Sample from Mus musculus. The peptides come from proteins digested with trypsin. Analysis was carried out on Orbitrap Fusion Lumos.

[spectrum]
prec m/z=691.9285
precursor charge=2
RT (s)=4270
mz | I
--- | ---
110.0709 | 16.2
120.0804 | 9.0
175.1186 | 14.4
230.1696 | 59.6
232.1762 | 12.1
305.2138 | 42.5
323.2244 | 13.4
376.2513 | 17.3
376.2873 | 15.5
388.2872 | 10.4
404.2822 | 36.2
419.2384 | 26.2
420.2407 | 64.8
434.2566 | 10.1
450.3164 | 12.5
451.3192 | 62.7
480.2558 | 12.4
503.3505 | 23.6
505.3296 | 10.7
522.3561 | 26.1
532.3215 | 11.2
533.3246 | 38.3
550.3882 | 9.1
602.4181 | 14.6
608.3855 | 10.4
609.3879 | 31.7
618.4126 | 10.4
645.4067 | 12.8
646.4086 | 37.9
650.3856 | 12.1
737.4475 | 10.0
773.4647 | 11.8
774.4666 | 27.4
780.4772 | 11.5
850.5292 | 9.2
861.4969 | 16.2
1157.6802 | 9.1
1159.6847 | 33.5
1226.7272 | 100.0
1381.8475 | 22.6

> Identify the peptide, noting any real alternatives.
{"[+304.2071]-DLLQSAK[+304.2071]": "99%"}

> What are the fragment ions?
451.3192 [y(1) +K[+304.2071]], 522.3561 [y(2) +A], 609.3879 [y(3) +S], 737.4475 [y(4) +Q], 850.5292 [y(5) +L], 420.2407 [b(1) +[+304.2071]-D], 533.3246 [b(2) +L], 646.4086 [b(3) +L], 774.4666 [b(4) +Q], 861.4969 [b(5) +S], 505.3296 [a(2)], 618.4126 [a(3)], 305.2138 [tag ion]

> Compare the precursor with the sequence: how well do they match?
A theoretical m/z of 691.9286 puts the error at -0.1 ppm.